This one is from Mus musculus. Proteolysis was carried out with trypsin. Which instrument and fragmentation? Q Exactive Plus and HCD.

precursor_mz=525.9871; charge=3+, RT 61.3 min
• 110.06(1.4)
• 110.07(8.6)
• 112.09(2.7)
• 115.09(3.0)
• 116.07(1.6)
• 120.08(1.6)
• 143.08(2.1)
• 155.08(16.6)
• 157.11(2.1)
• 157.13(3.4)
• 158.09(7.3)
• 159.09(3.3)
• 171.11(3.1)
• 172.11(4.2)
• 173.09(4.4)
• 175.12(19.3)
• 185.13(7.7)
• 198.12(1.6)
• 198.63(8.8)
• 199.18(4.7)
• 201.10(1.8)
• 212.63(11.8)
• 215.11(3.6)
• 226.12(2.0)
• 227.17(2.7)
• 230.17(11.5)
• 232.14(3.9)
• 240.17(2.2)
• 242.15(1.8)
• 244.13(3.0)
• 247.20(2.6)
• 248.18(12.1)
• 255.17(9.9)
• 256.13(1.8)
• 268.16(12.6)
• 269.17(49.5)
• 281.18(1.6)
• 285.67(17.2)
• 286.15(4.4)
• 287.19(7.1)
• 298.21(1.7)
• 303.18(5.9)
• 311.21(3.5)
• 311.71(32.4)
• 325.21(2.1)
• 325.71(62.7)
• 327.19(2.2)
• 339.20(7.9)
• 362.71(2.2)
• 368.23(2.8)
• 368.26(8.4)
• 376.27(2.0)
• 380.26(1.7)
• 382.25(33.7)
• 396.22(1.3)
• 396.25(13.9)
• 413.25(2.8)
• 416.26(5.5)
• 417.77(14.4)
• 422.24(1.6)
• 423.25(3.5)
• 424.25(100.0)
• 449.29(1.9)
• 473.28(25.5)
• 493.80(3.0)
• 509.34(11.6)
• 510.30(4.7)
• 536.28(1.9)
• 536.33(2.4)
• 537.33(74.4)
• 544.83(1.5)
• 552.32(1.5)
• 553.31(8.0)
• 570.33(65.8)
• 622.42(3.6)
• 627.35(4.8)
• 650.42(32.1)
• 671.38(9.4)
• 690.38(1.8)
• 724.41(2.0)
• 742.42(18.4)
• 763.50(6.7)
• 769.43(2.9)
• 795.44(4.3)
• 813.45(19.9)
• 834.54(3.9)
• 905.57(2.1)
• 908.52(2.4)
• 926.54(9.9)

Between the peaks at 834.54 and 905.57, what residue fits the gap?
Difference 71.03, in line with alanine (A) (residue mass 71.04).

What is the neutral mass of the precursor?
1574.939 Da, found by subtracting 1.00728 from the m/z and multiplying the difference by 3.

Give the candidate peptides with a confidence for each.
(tmt)-GHLLLAATPGLAGR, 99%

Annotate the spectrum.
110.07 (immonium H), 112.09 (immonium R-NH3), 115.09 (int AA-CO), 143.08 (int AA), 155.08 (int PG), 157.11 (y1-H2O), 157.13 (int LA-CO), 158.09 (y1-NH3), 171.11 (int GL), 173.09 (int AT), 175.12 (y1), 185.13 (int LA), 199.18 (int LL-CO), 212.63 (b2++), 215.11 (y2-NH3), 226.12 (int AAT-H2O), 227.17 (int LL), 230.17 (intact tag), 232.14 (y2), 242.15 (int GLA), 244.13 (int AAT), 256.13 (int TPG), 268.16 (int PGL), 269.17 (b3++), 285.67 (y6++), 286.15 (y3-NH3), 287.19 (b1), 298.21 (int LLA), 303.18 (y3), 325.71 (b4++), 327.19 (y7-H2O++), 339.20 (int PGLA), 362.71 (y8-H2O++), 382.25 (b5++), 396.22 (int PGLAG), 396.25 (a2), 416.26 (y4), 417.77 (b6++), 424.25 (b2), 473.28 (y5), 509.34 (a3), 537.33 (b3), 553.31 (y6-NH3), 570.33 (y6), 622.42 (a4), 650.42 (b4), 671.38 (y7), 724.41 (y8-H2O), 742.42 (y8), 763.50 (b5), 795.44 (y9-H2O), 813.45 (y9), 834.54 (b6), 905.57 (b7), 908.52 (y10-H2O), 926.54 (y10)

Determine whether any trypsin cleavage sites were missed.
Count: 0.

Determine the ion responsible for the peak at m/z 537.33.
m/z: 537.33 | Ion: b3 | Description: the first 3 residues (GHL), charge 1+

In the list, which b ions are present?
b1, b2, b3, b4, b5, b6 and b7.